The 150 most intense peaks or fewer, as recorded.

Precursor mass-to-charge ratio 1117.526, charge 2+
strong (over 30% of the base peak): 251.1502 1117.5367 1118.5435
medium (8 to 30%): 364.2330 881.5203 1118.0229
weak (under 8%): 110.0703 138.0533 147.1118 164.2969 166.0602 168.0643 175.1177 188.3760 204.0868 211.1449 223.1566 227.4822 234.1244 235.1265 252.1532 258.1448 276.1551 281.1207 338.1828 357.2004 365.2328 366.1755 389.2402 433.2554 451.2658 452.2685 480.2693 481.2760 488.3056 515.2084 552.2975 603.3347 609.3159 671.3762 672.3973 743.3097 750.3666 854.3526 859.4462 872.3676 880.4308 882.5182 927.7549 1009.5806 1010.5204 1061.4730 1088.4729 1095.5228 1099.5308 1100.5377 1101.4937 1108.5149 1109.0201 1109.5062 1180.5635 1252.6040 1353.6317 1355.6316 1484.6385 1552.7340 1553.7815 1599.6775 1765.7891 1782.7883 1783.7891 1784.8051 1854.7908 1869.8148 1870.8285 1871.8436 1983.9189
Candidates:
1) LHISPSNMTNQNTNEYLEK picked at isotope +1	less likely
2) LHISPSNMTNQNTN[+0.9840]EYLEK	less likely
3) LHISPSNMTNQN[+0.9840]TNEYLEK	less likely
4) LHISPSNMTNQ[+0.9840]NTNEYLEK	less likely
Peaks accounted for, assuming the first: 251.1502: b2, 364.2330: b3, 1783.7891: y15 M+1, 1870.8285: y16 M+1, 451.2658: b4, 1784.8051: y15 M+2, 1871.8436: y16 M+2, 1109.0201: precursor-NH3²⁺ M+1, 223.1566: a2, 252.1532: b2 M+1, 365.2328: b3 M+1, 1782.7883: y15, 1552.7340: b14, 552.2975: y4, 258.1448: y2-H2O, 1869.8148: y16, 276.1551: y2, 147.1118: y1, 1353.6317: y11, 110.0703: Imm-H, 880.4308: b8, 1765.7891: y15-NH3, 389.2402: y3, 452.2685: b4 M+1, 1095.5228: b10, 1108.5149: precursor-NH3²⁺, 338.1828: internal HIS, 1484.6385: y12, 433.2554: b4-H2O

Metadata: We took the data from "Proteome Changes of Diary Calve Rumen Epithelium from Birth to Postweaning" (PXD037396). The sample is from Bos taurus. The proteins were cleaved with trypsin. Fragmentation by HCD; spectra measured on Q Exactive HF.